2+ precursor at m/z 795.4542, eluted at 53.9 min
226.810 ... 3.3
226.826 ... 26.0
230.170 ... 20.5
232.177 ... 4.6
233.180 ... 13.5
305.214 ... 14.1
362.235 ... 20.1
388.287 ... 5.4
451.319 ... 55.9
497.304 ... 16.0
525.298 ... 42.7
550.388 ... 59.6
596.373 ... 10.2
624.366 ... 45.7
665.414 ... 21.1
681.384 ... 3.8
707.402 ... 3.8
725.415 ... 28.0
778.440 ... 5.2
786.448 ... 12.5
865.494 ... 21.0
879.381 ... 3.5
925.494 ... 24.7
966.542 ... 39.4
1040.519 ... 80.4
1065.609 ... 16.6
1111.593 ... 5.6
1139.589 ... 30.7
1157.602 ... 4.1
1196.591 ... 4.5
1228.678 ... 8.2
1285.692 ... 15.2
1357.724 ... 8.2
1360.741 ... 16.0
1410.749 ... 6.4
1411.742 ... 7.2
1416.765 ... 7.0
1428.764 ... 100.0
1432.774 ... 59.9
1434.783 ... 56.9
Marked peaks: 451.32: y1 +K[+304.2071], 550.39: y2 +V, 665.41: y3 +D, 865.49: y5 +AE, 966.54: y6 +T, 1065.61: y7 +V, 1228.68: y8 +Y, 362.24: b1 +[+304.2071]-G, 525.30: b2 +Y, 624.37: b3 +V, 725.42: b4 +T, 925.49: b6 +AE, 1040.52: b7 +D, 1139.59: b8 +V, 707.40: b4-H2O, 778.44: b5-H2O, 497.30: a2, 596.37: a3, 1111.59: a8, 786.45: prec-H2O²⁺, 305.21: whole tag
ID: [+304.2071]-GYVTAEDVK[+304.2071] (secure, 99%)
Formula: C59[13C]14H118N12[15N]4O22 | Calculated monoisotopic mass: 1588.8958 Da | Taxon: Bdellovibrio bacteriovorus | Precursor neutral mass: 1588.894 Da | Stretches of unproven order: A5-E6

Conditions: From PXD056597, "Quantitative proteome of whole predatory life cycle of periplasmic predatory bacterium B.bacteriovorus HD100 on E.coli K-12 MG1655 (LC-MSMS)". The sample material stems from Bdellovibrio bacteriovorus HD100. The sample: strain: HD100 and K-12 MG1655; material: cell pellet; genotype: wild type; medium: Ca/HEPES buffer. Digestion was done with trypsin. The instrument used was Orbitrap Fusion Lumos.